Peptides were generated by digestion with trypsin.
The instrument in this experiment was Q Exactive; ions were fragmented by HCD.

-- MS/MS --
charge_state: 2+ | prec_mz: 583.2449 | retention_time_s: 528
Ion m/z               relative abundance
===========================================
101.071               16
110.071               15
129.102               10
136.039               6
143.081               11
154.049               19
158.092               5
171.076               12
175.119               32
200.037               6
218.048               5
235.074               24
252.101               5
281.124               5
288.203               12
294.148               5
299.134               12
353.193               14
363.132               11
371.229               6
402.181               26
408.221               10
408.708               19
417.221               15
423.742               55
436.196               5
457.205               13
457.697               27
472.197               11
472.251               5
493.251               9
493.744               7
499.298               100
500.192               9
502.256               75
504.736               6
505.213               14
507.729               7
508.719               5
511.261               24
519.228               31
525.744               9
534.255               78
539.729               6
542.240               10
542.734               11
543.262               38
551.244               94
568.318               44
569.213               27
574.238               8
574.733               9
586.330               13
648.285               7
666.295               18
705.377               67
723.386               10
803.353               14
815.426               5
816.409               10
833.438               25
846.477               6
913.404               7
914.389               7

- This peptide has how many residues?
  The peptide has 9 residues.

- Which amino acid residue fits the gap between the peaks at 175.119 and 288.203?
  Here the gap is 113.084, a match for leucine or isoleucine (L/I) with its residue mass of 113.084.

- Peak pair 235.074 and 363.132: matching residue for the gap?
  Gap 128.058: glutamine (Q), residue mass 128.059.

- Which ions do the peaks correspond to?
  175.119  y1+ +R
288.203  y2+ +L
499.298  y4+ +PN
666.295  y5+ +S[Phospho]
803.353  y6+ +H
402.181  y6++
539.729  y8++ +M[Oxidation]Q
235.074  b2+ +SM[Oxidation]
363.132  b3+ +Q
500.192  b4+ +H
158.092  y1-NH3+
568.318  y5-H3PO4+
648.285  y5-H2O+
705.377  y6-H3PO4+
353.193  y6-H3PO4++
833.438  y7-H3PO4+
913.404  y7-H2O+
914.389  y7-NH3+
417.221  y7-H3PO4++
457.205  y7-H2O++
457.697  y7-NH3++
507.729  y8-CH4SO++
171.076  b2-CH4SO+
299.134  b3-CH4SO+
436.196  b4-CH4SO+
569.213  b5-H3PO4+
472.197  a4+
534.255  parent-H3PO4++
551.244  parent-CH4SO++
574.238  parent-H2O++
574.733  parent-NH3++
101.071  immonium Q
110.071  immonium H

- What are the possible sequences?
  SM[Oxidation]QHS[Phospho]PNLR (firm, 99%)

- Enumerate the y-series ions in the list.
  y1, y2, y4, y5, y6 and y8.